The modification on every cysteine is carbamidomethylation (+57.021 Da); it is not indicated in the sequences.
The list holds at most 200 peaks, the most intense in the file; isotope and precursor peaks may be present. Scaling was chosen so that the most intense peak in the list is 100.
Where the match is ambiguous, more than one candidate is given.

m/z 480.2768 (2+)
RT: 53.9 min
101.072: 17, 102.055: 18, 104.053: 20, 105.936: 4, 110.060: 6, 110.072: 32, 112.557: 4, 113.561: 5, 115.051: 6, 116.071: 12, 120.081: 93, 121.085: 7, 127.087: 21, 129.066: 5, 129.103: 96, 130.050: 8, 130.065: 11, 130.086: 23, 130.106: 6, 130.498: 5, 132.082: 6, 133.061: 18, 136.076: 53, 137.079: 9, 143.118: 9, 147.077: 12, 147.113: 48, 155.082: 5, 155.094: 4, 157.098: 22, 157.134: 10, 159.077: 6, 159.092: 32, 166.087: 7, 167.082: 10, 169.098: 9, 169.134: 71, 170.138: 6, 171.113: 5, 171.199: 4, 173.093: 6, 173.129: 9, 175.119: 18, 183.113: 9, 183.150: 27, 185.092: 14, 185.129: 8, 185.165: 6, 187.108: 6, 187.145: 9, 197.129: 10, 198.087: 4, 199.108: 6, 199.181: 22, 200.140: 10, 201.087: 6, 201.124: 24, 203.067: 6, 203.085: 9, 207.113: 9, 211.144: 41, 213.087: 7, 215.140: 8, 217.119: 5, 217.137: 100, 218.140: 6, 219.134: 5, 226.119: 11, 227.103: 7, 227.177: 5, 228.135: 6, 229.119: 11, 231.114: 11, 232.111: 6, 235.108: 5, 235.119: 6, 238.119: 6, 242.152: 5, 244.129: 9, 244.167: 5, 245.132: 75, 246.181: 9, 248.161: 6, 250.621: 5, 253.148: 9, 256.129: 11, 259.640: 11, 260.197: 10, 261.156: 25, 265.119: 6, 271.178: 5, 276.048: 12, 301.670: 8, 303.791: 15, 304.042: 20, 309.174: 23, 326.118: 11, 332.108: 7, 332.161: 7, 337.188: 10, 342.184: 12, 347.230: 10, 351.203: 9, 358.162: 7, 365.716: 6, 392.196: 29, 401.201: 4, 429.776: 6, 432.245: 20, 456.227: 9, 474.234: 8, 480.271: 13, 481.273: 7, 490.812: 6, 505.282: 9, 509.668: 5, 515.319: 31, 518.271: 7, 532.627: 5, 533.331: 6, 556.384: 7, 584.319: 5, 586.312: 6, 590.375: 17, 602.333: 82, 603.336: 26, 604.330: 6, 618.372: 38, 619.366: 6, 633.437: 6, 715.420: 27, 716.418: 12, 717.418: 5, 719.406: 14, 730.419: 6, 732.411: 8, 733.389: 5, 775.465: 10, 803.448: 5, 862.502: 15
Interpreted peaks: 147.11 -> y1 +K | 261.16 -> y2 +N | 392.20 -> y3 +M | 505.28 -> y4 +L | 253.15 -> y4++ | 602.33 -> y5 +P | 301.67 -> y5++ | 715.42 -> y6 +I | 245.13 -> b2 +LM | 129.10 -> y1-H2O | 130.09 -> y1-NH3 | 244.13 -> y2-NH3 | 217.14 -> a2 | 342.18 -> int. MIP | 456.23 -> int. PLMN | 104.05 -> M immonium | 218.14 -> a2 isotope | 603.34 -> y5 isotope | 716.42 -> y6 isotope | 717.42 -> y6 2nd isotope
Match: LMIPLMNK [0.99]
Modifications: none; Chemical formula: C43H78N10O10S2; Bonds covered: 6 of 7; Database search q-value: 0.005; Protein match: Cytochrome P450 3A2-like (LOC116289344, A0A6P8H991); Stretches of unproven order: L1-M2

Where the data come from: The sample comes from Actinia fragacea. Digest: trypsin. Acquired on Q Exactive HF with HCD.